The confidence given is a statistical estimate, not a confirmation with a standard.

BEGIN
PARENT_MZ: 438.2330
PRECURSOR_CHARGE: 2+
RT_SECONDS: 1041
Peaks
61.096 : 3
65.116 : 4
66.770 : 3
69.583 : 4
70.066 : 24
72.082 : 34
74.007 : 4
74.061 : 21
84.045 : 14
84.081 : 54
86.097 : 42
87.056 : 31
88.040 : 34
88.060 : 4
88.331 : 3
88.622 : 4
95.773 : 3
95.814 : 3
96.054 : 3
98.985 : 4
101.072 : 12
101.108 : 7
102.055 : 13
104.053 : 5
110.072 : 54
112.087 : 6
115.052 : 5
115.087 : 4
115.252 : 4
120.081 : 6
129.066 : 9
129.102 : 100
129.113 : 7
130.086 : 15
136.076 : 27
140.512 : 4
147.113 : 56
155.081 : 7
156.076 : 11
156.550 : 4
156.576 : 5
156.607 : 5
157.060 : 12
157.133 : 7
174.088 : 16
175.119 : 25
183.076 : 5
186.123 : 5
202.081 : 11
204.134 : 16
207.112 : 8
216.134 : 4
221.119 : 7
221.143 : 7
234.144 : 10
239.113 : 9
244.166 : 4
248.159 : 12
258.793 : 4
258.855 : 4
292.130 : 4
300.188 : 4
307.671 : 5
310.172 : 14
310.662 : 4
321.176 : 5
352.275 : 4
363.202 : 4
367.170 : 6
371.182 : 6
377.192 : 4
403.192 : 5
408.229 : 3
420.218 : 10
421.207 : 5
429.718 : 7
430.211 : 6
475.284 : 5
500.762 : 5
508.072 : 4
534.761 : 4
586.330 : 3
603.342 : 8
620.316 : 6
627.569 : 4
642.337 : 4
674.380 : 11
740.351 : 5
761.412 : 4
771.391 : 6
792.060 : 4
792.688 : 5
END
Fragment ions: 147.113: y1 | 248.159: y2 | 475.284: y4 | 603.342: y5 | 674.380: y6 | 761.412: y7 | 202.081: b2 | 129.102: y1-H2O | 130.086: y1-NH3 | 87.056: a1 | 174.088: a2 | 429.718: precursor-NH3++ | 74.061: imm. T | 84.045: imm. Q-NH3 | 84.081: imm. K-NH3 | 86.097: imm. L/I | 101.072: imm. Q | 101.108: imm. K | 88.060: a1 M+1
Plausible peptides:
1. NSAQNLTK (99%)
Formula: C35H62N12O14
Calculated mass: 874.4508 Da
Mass error: +0.7 ppm
Share of listed intensity explained: 43%
Bonds covered: 6 of 7
Protein match: Zinc finger-containing ubiquitin peptidase 1 (ZUP1, Q96AP4)
Protein positions: 102-109
Taxon: Homo sapiens
Neutral mass: 874.451 Da

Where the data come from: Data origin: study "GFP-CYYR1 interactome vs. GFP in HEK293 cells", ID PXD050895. The origin of the sample is Homo sapiens. The sample: strain: HEK293; material: cell lysate; extract: GFP-Trap affinity pull-down. Cleaved with trypsin. MS/MS on Q Exactive HF-X, fragmentation by HCD.